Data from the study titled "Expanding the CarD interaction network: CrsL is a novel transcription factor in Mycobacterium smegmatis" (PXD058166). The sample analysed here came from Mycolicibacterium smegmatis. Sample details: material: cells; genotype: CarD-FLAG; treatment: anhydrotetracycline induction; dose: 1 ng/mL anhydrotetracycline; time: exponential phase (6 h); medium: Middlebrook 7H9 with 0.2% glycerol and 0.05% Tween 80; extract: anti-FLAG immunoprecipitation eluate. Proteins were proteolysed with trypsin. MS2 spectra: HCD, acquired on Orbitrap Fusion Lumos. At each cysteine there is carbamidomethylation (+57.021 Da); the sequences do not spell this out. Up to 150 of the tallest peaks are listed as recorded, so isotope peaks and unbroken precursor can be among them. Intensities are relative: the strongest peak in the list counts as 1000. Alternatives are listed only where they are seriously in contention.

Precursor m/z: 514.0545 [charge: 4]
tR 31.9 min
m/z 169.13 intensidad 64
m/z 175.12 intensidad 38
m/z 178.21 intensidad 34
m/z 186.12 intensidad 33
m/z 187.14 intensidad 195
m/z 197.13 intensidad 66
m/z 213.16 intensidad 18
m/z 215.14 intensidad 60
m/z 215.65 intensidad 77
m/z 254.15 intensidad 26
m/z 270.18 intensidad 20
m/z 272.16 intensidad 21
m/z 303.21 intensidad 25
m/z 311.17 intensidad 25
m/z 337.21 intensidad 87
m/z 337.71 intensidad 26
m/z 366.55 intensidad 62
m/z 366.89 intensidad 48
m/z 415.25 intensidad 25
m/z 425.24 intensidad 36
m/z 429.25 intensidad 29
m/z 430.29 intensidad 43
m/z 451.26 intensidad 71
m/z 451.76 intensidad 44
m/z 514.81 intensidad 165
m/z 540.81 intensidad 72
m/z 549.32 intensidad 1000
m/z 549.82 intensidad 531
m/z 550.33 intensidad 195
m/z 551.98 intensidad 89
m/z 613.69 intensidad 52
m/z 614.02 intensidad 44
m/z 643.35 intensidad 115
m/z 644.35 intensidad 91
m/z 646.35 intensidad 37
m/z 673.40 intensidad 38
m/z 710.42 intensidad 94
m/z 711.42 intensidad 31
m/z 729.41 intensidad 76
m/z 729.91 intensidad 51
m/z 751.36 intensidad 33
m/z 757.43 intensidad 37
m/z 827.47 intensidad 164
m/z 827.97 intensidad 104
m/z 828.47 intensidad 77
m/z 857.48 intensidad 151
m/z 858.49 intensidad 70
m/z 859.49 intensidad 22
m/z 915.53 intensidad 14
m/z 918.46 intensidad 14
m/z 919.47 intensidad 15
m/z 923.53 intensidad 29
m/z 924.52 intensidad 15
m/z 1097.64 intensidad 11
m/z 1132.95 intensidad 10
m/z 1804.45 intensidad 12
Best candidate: TLGKPVNFVPVIDKDVRR
Chance of being right: 99%
PTMs: none
Chemical formula: C93H157N27O25
Matched intensity: 84%
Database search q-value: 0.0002
Protein: Fatty acid synthase (MSMEI_4637, I7GCU8)
Residues: 852-869
Organism: Mycolicibacterium smegmatis
Residues the ladder does not order: T1-L2, P5-V6, P10-V11, I12-D13, K14-D15, V16-R17
Peak assignments:
mz,ion
549.32,y9++
549.82,y9++ 13C
187.14,a2
550.33,y9++ 13C2
827.47,y14++
857.48,b8
827.97,y14++ 13C
710.42,b7
551.98,y14+++
337.21,y5++
828.47,y14++ 13C2
215.65,y3++
729.41,y12++
540.81,y9-NH3++
451.26,y7++
858.49,b8 13C
197.13,b2-H2O
366.55,y9+++
215.14,b2
613.69,y16+++
729.91,y12++ 13C
366.89,y9+++ 13C
614.02,y16+++ 13C
451.76,y7++ 13C
430.29,y3
673.40,y5
175.12,y1
425.24,int(PVID)
186.12,int(GK)
711.42,b7 13C
429.25,b8++
254.15,b3-H2O
337.71,y5++ 13C
311.17,int(PVN)
859.49,b8 13C2
272.16,b3
213.16,int(VI)
1097.64,y9